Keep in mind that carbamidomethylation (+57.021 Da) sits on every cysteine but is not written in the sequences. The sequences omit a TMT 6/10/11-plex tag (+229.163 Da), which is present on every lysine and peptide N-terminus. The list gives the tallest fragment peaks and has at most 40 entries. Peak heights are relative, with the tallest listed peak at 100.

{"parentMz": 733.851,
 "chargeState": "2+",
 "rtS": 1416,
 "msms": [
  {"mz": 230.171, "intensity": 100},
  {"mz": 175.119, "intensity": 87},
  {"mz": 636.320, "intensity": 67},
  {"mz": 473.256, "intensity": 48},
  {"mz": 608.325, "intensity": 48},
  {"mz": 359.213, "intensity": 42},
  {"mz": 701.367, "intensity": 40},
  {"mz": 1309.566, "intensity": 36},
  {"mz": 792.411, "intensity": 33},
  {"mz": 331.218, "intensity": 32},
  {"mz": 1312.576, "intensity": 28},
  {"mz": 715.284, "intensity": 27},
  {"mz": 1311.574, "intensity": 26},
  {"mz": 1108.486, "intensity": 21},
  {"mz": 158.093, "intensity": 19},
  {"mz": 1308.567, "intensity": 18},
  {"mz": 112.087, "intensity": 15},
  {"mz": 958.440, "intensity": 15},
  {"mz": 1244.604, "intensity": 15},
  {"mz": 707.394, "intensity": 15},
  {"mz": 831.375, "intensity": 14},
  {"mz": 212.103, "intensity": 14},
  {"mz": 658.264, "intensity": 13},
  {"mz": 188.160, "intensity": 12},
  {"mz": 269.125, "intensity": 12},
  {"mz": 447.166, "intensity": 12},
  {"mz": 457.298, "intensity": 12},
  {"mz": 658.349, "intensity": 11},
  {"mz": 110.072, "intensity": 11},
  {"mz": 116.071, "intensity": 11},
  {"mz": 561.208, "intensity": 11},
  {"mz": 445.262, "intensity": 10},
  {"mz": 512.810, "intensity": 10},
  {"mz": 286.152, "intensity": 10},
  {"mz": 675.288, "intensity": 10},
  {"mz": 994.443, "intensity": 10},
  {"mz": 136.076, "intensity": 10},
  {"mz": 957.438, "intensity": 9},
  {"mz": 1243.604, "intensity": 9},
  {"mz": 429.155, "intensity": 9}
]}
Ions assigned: 175.119 y(1) +R | 675.288 y(5) | 831.375 y(7) +VG | 994.443 y(8) +Y | 1108.486 y(9) +N | 359.213 b(1) +E | 473.256 b(2) +N | 636.320 b(3) +Y | 792.411 b(5) +VG | 158.093 y(1)-17 | 286.152 y(2)-18 | 447.166 y(3)-17 | 561.208 y(4)-17 | 658.264 y(5)-17 | 715.284 y(6)-17 | 331.218 a(1) | 445.262 a(2) | 608.325 a(3) | 212.103 internal PN | 269.125 internal GPN | 429.155 internal GPNC | 112.087 R-17 immonium | 136.076 Y immonium | 230.171 tag ion
Sequences that fit:
1. ENYVGPNCER (secure)
Intensity explained: 71% | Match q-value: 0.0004

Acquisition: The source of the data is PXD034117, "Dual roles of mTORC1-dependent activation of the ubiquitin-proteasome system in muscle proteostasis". Sampled organism(s): Mus musculus. Conditions of this sample: material: skeletal muscle. The protease used was trypsin. Instrument for these spectra: Q Exactive HF.